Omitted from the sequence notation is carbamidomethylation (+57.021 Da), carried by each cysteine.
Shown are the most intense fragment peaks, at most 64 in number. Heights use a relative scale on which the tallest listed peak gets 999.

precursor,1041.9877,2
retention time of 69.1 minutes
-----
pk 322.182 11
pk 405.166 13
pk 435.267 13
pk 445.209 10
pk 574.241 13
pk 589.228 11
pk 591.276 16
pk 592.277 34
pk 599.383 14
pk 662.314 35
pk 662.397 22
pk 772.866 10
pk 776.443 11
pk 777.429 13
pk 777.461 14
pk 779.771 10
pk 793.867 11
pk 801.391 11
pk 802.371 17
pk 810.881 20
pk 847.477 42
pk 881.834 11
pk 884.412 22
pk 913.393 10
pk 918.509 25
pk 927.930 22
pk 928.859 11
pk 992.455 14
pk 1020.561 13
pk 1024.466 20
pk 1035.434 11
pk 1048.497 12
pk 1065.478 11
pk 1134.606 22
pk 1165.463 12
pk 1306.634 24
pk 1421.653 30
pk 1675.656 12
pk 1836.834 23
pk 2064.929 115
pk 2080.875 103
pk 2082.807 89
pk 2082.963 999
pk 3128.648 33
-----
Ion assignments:
322.182	y2 +FR
435.267	y3 +L
662.397	y5 +NI
776.443	y6 +N
847.477	y7 +A
918.509	y8 +A
1306.634	y12
1421.653	y13 +D
810.881	y15^2 +QA
884.412	y16^2 +F
927.930	y17^2 +S
992.455	y18^2 +E
591.276	b5
662.314	b6 +A
1165.463	b11
802.371	y15-NH3^2
1836.834	y17-H2O
445.209	b4-H2O
574.241	b5-NH3
2082.963	precursor
Peptide matches:
1. VESFQADGDDTAANNILFR | confident
Modifications: none; Formula: C89H135N25O33; Monoisotopic mass: 2081.9654 Da; Mass error: -2.2 ppm; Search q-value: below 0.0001; Observed mass: 2081.961 Da; Stretches of unproven order: G8-T11, N15-I16, F18-R19

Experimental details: Enzyme used for proteolysis: trypsin. Recorded on timsTOF Pro.